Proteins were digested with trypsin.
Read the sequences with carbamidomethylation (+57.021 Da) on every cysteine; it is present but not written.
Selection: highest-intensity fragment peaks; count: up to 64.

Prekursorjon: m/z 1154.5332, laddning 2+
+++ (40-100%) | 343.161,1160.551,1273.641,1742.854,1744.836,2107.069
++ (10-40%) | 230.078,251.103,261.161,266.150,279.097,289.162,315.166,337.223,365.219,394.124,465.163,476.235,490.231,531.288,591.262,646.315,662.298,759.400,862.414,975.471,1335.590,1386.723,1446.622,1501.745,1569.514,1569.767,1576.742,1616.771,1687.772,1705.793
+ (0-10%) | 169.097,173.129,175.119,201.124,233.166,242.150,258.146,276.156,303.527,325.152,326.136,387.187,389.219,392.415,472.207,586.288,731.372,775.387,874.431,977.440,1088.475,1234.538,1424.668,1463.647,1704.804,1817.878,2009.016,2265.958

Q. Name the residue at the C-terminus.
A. R, arginine.

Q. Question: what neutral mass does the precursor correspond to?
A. Mass (neutral) 2307.052 Da, computed as (m/z − 1.00728) × 2.

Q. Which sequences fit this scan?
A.
1. DYDAVGADDIIGQTDIDLENR (confidence 0.99)

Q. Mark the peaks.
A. 175.119 y1, 251.103 a2, 279.097 b2, 289.162 y2, 394.124 b3, 465.163 b4, 472.207 DLEN internal, 531.288 y4, 646.315 y5, 759.400 y6, 874.431 y7, 975.471 y8, 1160.551 y10, 1273.641 y11, 1386.723 y12, 1501.745 y13, 1616.771 y14, 1744.836 y16
Further peaks fit a co-eluting peptide: NDLFLQLQTEQDSLADAEEK, charge 2, m/z 1154.05; its peaks: 230.078 b2, 276.156 y2, 343.161 b3, 476.235 y4, 490.231 b4, 591.262 y5, 662.298 y6, 731.372 b6, 775.387 y7, 862.414 y8, 977.440 y9, 1234.538 y11, 1335.590 y12, 1463.647 y13, 1576.742 y14, 1817.878 y16